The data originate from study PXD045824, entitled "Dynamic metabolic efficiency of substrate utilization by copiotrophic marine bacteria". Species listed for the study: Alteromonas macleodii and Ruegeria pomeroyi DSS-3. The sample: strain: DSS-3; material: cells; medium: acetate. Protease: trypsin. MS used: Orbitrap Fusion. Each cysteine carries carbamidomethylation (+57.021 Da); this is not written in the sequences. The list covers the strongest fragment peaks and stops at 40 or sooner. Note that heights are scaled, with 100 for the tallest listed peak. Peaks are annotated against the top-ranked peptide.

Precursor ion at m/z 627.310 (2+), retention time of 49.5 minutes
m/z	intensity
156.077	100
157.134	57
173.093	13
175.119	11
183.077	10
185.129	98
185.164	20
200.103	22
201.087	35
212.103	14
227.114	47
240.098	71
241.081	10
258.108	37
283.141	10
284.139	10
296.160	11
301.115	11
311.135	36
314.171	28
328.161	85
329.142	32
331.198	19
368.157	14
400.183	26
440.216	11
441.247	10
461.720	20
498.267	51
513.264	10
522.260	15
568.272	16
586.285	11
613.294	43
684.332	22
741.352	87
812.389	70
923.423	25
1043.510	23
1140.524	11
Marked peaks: 156.077: y1; 157.134: a2; 173.093: int TA; 183.077: int AE-H2O; 185.129: b2; 200.103: int QA; 201.087: int AE; 227.114: y2; 240.098: int EQ-H2O; 258.108: int EQ; 296.160: b3-H2O; 301.115: int GADG; 314.171: b3; 328.161: y3; 400.183: int AEQA; 441.247: y4; 461.720: y10-H2O++; 498.267: y5; 513.264: b5; 613.294: y6; 684.332: y7; 741.352: y8; 812.389: y9; 923.423: y10-NH3; 1140.524: y12
Rank 1: IAEQAGADGITAH [tentative]; LAEQAGADGITAH [tentative]
Precursor neutral mass: 1252.605 Da